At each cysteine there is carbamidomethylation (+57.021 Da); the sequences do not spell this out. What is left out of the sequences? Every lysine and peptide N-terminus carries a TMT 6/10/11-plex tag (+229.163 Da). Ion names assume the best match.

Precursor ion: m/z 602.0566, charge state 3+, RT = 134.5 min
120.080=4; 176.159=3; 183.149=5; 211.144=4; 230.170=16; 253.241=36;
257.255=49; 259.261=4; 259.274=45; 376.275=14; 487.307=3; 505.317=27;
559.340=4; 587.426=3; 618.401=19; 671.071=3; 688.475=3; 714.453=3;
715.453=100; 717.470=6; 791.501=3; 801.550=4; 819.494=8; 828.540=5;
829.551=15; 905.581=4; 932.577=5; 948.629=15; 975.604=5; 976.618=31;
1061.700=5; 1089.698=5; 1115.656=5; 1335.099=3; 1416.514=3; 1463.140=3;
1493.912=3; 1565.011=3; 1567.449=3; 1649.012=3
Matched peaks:
376.275: y1
505.317: y2
618.401: y3
715.453: y4
828.540: y5
975.604: y6
587.426: b1
829.551: b3
976.618: b4
1089.698: b5
487.307: y2-18
688.475: a2
801.550: a3
948.629: a4
183.149: internal-IP-28
211.144: internal-IP
120.080: immonium F
230.170: whole tag
Suggested sequence: KEIFIPIEK 99%
Calculated mass: 1803.1478 Da; Error: +0.1 ppm; Share of listed intensity explained: 58%; Bond coverage: 7 of 8; Order not shown by the fragments: E2-I3

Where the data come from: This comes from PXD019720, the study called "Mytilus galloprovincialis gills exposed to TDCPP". Species of origin: Mytilus galloprovincialis. Conditions of this sample: run type: fraction series; material: gills; mixed conditions: control, solvent control (acetone) and TDCPP 10 µg/L at 7 and 28 days; extract: high pH reversed-phase peptide fraction; fraction: fraction 7. enzyme=trypsin. Acquired on LTQ Orbitrap Elite.